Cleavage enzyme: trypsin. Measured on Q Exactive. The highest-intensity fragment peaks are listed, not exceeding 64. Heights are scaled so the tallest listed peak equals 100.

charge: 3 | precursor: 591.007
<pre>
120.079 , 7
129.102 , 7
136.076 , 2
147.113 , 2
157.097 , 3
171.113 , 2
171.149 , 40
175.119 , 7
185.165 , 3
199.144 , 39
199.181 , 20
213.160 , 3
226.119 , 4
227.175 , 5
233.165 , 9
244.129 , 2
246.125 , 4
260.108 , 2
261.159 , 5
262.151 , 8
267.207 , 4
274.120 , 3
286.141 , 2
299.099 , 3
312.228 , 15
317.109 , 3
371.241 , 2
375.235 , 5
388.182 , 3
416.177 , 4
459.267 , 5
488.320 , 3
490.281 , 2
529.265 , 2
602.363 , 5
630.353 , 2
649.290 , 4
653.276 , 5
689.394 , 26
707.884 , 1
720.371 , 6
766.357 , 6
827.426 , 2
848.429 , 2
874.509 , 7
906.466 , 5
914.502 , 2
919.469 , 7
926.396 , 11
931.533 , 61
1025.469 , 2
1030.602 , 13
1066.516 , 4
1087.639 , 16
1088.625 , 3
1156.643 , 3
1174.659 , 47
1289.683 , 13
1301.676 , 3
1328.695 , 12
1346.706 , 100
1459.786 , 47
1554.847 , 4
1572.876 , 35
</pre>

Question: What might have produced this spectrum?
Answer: VVLIGDSGVGK[Carbamidomethyl]SNLLSR [fairly confident]

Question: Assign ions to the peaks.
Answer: {"129.102": "int. GV-CO", "157.097": "int. GV", "171.113": "int. IG", "171.149": "a2", "175.119": "y1", "185.165": "int. VL-CO", "199.144": "b2", "199.181": "int. LI-CO", "213.160": "int. VL", "226.119": "int. SGV-H2O", "227.175": "int. LI", "244.129": "int. SGV", "262.151": "y2", "286.141": "int. IGD", "312.228": "b3", "317.109": "int. GDSG", "375.235": "y3", "488.320": "y4", "602.363": "y5", "689.394": "y6", "874.509": "y7", "914.502": "y8-NH3", "931.533": "y8", "1030.602": "y9", "1156.643": "y11-H2O", "1174.659": "y11", "1289.683": "y12", "1328.695": "y13-H2O", "1346.706": "y13", "1459.786": "y14", "1554.847": "y15-H2O", "1572.876": "y15"}

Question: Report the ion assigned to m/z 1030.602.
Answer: The peak at m/z 1030.602 is y9: the last 9 residues (VGKSNLLSR), charge 1+.

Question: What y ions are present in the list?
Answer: y1, y2, y3, y4, y5, y6, y7, y8, y9, y11, y12, y13, y14 and y15.

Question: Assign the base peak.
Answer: What appears at m/z 1346.706 is y13, namely the last 13 residues (GDSGVGKSNLLSR), charge 1+.

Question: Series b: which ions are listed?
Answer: b2 and b3.